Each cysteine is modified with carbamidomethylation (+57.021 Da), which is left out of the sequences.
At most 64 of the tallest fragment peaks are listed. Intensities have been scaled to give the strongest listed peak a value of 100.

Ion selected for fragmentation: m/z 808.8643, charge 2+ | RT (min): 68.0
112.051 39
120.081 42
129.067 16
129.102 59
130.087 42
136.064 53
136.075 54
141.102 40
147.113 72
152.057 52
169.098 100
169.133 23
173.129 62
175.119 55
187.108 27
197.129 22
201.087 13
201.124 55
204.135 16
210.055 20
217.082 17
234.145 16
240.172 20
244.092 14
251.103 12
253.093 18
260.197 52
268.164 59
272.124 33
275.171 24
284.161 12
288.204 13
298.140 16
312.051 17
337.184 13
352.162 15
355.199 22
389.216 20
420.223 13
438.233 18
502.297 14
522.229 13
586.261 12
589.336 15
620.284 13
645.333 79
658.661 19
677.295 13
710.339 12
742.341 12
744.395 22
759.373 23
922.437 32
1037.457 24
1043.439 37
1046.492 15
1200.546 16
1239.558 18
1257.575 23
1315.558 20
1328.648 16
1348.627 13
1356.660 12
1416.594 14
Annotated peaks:
- y1+, 175.12
- y6+, 645.33
- y7+, 759.37
- y8+, 922.44
- y9+, 1037.46
- y10+, 1200.55
- y11+, 1315.56
- y12+, 1416.59
- b2+, 201.12
- y7-NH3+, 742.34
- b3-H2O+, 284.16
- a2+, 173.13
- immonium Y, 136.08
Likeliest peptide: SLTDYDYNPGTSQR, very strong
Molecular formula: C68H101N19O27
Error: +1.6 ppm
Explained intensity: 26%
Bond coverage: 8 of 13
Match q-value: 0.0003
Source protein: Protein lin-15B (lin-15B, Q27395)
Residues: 1338-1351
Protein's organism: Caenorhabditis elegans
Precursor neutral mass: 1615.714 Da
Order not fixed by the main ion series: S1-L2, P9-Q13

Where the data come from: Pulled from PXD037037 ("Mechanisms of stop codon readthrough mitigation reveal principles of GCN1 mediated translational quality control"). The study's record names Caenorhabditis elegans and Homo sapiens. Protease: trypsin. How were the spectra acquired? On Q Exactive HF, using HCD.